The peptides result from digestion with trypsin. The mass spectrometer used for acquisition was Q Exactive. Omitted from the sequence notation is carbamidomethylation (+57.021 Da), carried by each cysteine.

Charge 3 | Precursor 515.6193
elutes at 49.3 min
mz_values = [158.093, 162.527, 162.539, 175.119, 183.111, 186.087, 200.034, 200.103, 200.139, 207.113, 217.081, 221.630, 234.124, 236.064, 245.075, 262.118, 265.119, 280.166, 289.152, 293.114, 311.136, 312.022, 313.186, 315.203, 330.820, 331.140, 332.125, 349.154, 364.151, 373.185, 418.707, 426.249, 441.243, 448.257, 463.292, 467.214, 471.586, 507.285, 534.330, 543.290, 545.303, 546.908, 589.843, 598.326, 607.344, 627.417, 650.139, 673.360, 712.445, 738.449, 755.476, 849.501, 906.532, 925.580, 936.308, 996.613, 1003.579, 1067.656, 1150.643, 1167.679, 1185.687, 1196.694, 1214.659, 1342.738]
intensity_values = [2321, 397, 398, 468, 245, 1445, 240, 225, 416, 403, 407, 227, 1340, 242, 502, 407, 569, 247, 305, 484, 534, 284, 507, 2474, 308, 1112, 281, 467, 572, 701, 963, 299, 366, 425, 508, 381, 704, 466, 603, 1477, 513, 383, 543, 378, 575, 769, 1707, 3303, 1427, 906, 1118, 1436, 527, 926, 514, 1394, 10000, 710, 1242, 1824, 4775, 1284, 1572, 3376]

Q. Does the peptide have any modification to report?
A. Modifications to report: none.

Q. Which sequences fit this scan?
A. NAYEAAGIQALKPAK, high

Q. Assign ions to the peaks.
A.
- 315.20: y3
- 627.42: y6
- 755.48: y7
- 925.58: y9
- 463.29: y9^2
- 996.61: y10
- 1067.66: y11
- 534.33: y11^2
- 1196.69: y12
- 186.09: b2
- 349.15: b3
- 200.14: y2-H2O
- 738.45: y7-NH3
- 589.84: y12-H2O^2
- 1342.74: y13-NH3
- 331.14: b3-H2O
- 332.13: b3-NH3
- 158.09: a2
- 200.10: int. AAG
- 313.19: int. IQA
- 364.15: int. AYE